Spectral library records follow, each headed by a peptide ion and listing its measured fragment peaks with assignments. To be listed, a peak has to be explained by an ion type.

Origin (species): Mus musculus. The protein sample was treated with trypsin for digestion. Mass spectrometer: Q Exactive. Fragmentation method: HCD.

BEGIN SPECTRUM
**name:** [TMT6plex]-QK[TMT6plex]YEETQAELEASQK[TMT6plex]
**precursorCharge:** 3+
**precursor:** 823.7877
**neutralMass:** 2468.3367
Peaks
230.170[100] "whole tag"
330.234[8] "a1"
358.229[13] "b1"
376.276[62] "y1"
487.307[10] "y2-NH3"
504.300[30] "b4(2+)"
504.336[16] "y2"
568.822[35] "b5(2+)"
591.367[46] "y3"
610.337[8] "b6-H2O(2+)"
619.346[29] "b6(2+)"
662.404[62] "y4"
674.368[18] "b7-H2O(2+)"
683.374[70] "b7(2+)"
718.893[48] "b8(2+)"
773.434[11] "y5-H2O"
774.906[8] "b9-NH3(2+)"
783.415[62] "b9(2+)"
791.446[29] "y5"
839.957[14] "b10(2+)"
904.530[17] "y6"
1033.574[8] "y7"
1104.615[10] "y8"
END SPECTRUM
Est. probability: 99%

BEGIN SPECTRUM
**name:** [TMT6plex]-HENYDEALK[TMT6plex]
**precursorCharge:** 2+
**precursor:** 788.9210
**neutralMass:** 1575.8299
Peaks
110.072[7] "H immonium"
230.170[100] "whole tag"
339.234[21] "a1"
367.229[33] "b1"
376.276[49] "y1"
468.278[4] "a2"
489.359[18] "y2"
496.272[17] "b2"
560.397[14] "y3"
610.314[11] "b3"
689.435[22] "y4"
888.405[30] "b5"
967.528[3] "y6"
1017.439[4] "b6"
1088.489[4] "b7"
1089.487[4] "b7 M+1"
1201.570[5] "b8"
END SPECTRUM
Est. probability: 99%